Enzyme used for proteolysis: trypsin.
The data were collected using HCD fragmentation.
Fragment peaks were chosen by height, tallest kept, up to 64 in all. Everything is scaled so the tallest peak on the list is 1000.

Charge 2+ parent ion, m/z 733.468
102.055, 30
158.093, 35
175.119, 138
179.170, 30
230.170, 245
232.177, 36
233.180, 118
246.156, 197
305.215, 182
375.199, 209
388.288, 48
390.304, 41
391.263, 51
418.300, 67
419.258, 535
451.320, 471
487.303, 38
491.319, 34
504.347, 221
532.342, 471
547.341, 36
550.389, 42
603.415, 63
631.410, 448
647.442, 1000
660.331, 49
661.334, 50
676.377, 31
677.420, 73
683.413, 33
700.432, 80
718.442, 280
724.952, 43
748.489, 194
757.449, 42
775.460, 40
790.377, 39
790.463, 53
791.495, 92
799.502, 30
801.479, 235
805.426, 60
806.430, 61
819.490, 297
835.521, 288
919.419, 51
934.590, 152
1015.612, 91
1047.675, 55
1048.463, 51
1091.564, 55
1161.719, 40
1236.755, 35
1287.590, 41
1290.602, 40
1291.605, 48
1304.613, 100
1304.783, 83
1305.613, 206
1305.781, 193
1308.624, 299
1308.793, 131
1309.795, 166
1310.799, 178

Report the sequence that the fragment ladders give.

The 2+ precursor at m/z 733.468 corresponds to a neutral mass of 1464.921 Da.

y series, read from the C-terminus, starting from water plus a proton (19.018):
y1 451.320: +432.302 = K(+304.21)
y2 550.389: +99.069 = V
y3 647.442: +97.053 = P
y4 748.489: +101.047 = T
y5 835.521: +87.032 = S
y6 934.590: +99.069 = V
y7 1047.675: +113.085 = L/I
Delta (MH+ - last y): 418.25 = N with the terminal +304.21

The b ions, taken from the N-terminus, build up from a proton (1.007):
b1 419.258: +418.251 = N with the terminal +304.21
b2 532.342: +113.084 = L/I
b3 631.410: +99.068 = V
b4 718.442: +87.032 = S
b5 819.490: +101.048 = T
b7 1015.612: +196.122 = a gap that could be P + V
Mass difference, last b ion to MH+ minus H2O: 432.31 = K(+304.21)

Match: [+304.2071]-NIVSTPVK[+304.2071], calculated mass 1464.916 Da. Telling L from I takes more than these masses.

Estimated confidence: very high, 99%
Fragment assignments: 647.442 -> y3, 419.258 -> b1, 451.320 -> y1, 532.342 -> b2, 631.410 -> b3, 819.490 -> b5, 835.521 -> y5, 718.442 -> b4, 801.479 -> b5-H2O, 504.347 -> a2, 748.489 -> y4, 305.215 -> whole tag, 934.590 -> y6, 791.495 -> a5, 1015.612 -> b7, 700.432 -> b4-H2O, 603.415 -> a3, 1047.675 -> y7, 391.263 -> a1, 724.952 -> precursor-NH3++, 550.389 -> y2